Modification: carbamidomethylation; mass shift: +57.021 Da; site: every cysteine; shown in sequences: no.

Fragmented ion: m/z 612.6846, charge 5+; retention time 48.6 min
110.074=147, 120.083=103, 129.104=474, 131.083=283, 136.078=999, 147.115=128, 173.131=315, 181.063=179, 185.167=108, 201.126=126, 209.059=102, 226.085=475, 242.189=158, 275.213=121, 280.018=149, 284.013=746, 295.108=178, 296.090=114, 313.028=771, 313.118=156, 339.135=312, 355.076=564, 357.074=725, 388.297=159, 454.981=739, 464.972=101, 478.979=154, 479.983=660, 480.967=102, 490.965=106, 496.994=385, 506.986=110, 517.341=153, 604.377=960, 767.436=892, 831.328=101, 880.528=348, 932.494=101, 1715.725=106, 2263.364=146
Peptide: [+42.0106]-ENSANCPMMHQEHEELTVLYSELKK
Est. probability: 0.90
Modifications: acetylation on the N-terminus; Formula: C129H203N35O45S3; Theoretical neutral mass: 3058.3834 Da; Explained intensity: 34%; Source protein: Fc receptor-like protein 3 (FCRL3, Q96P31); Organism: Homo sapiens; Precursor neutral mass: 3058.387 Da; Residues whose order the peaks leave open: E1-V18
Peaks accounted for:
110.074=147 "H immonium", 120.083=103 "?", 129.104=474 "y1-H2O", 131.083=283 "?", 136.078=999 "Y immonium", 147.115=128 "y1", 173.131=315 "?", 181.063=179 "?", 185.167=108 "?", 201.126=126 "?", 209.059=102 "?", 226.085=475 "?", 242.189=158 "?", 275.213=121 "y2", 280.018=149 "?", 284.013=746 "?", 295.108=178 "?", 296.090=114 "?", 313.028=771 "?", 313.118=156 "?", 339.135=312 "?", 355.076=564 "?", 357.074=725 "?", 388.297=159 "y3", 454.981=739 "?", 464.972=101 "?", 478.979=154 "?", 479.983=660 "?", 480.967=102 "?", 490.965=106 "?", 496.994=385 "?", 506.986=110 "?", 517.341=153 "y4", 604.377=960 "y5", 767.436=892 "y6", 831.328=101 "?", 880.528=348 "y7", 932.494=101 "?", 1715.725=106 "?", 2263.364=146 "?"

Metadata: Source species: Homo sapiens. The digestion used trypsin. Peptides were fragmented with HCD.